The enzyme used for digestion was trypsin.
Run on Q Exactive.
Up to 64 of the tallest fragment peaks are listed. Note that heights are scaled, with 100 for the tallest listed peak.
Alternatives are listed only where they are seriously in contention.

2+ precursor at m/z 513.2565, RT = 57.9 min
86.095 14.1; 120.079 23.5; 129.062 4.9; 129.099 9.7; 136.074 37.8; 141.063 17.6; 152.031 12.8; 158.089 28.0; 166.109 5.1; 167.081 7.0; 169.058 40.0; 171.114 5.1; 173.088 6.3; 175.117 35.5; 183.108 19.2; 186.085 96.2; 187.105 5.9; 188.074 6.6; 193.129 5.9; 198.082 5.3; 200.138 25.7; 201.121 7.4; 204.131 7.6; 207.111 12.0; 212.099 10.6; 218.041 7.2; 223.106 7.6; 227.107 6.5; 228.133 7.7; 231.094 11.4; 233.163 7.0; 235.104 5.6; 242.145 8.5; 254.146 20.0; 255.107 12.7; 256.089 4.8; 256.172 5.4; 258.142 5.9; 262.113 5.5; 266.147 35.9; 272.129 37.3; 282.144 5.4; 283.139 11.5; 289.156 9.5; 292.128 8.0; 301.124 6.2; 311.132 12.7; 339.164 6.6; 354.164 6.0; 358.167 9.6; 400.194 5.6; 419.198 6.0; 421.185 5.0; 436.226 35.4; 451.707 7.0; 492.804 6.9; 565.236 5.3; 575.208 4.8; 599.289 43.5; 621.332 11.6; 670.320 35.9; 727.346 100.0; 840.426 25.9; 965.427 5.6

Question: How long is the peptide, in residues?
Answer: Residues: 9.

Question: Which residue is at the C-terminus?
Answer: R, that is, arginine.

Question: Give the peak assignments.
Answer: 175.117 y1 +R | 289.156 y2 +N | 436.226 y3 +F | 599.289 y4 +Y | 670.320 y5 +A | 727.346 y6 +G | 840.426 y7 +L | 186.085 b2 +AN | 272.129 y2-NH3 | 419.198 y3-NH3 | 169.058 b2-NH3 | 282.144 b3-NH3 | 339.164 b4-NH3 | 158.089 a2 | 200.138 int. NL-CO | 207.111 int. AY-CO | 228.133 int. NL | 235.104 int. AY | 242.145 int. LGA | 262.113 int. FN | 292.128 int. GAY | 86.095 imm L/I | 120.079 imm F | 136.074 imm Y

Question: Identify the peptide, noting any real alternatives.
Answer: ANLGAYFNR - 0.99